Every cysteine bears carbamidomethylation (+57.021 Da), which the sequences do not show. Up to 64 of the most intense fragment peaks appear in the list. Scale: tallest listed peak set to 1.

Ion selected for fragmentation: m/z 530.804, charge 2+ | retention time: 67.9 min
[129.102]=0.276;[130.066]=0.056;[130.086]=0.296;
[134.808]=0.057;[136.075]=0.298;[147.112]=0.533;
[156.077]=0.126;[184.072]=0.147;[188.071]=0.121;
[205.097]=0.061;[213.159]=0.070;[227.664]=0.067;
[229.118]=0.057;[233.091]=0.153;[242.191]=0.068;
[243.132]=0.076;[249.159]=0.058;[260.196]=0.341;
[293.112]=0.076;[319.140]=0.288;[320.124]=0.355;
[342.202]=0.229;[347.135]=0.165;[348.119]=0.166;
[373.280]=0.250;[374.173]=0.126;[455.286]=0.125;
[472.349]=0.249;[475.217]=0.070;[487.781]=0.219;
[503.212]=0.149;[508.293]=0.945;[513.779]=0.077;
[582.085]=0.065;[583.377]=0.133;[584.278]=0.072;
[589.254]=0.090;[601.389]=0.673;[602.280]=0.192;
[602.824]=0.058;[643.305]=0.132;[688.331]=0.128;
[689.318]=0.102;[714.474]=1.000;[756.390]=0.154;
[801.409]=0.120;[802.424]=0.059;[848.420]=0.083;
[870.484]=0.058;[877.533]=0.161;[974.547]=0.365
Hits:
#1 NS(-h2o)YLEVLLK | 90%
Modifications: dehydration on S2 | Formula: C50H81N11O14 | Calculated mass: 1059.5964 Da | Explained intensity: 61% | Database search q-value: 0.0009 | Taxon: Homo sapiens | Residues whose order the peaks leave open: N1-S2
Fragment ions: 129.102 (y1-H2O), 130.086 (y1-NH3), 136.075 (immonium Y), 147.112 (y1), 156.077 (a2), 184.072 (b2), 205.097 (int S(-h2o)Y-CO), 213.159 (int VL), 229.118 (int EV), 233.091 (int S(-h2o)Y), 243.132 (int LE), 260.196 (y2), 319.140 (a3), 342.202 (int LEV), 347.135 (b3), 373.280 (y3), 455.286 (int LEVL), 472.349 (y4), 475.217 (int S(-h2o)YLE), 583.377 (y5-H2O), 589.254 (b5), 601.389 (y5), 688.331 (b6), 714.474 (y6), 801.409 (b7), 877.533 (y7)

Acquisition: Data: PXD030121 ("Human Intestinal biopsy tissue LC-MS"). The biological material was derived from Homo sapiens. Sample conditions: material: colon biopsy tissue; clinical group: severe ulcerative colitis; treatment: none (no infliximab history). Proteins were proteolysed with trypsin. The measurements used Orbitrap Exploris 480 as the mass spectrometer and HCD for fragmentation.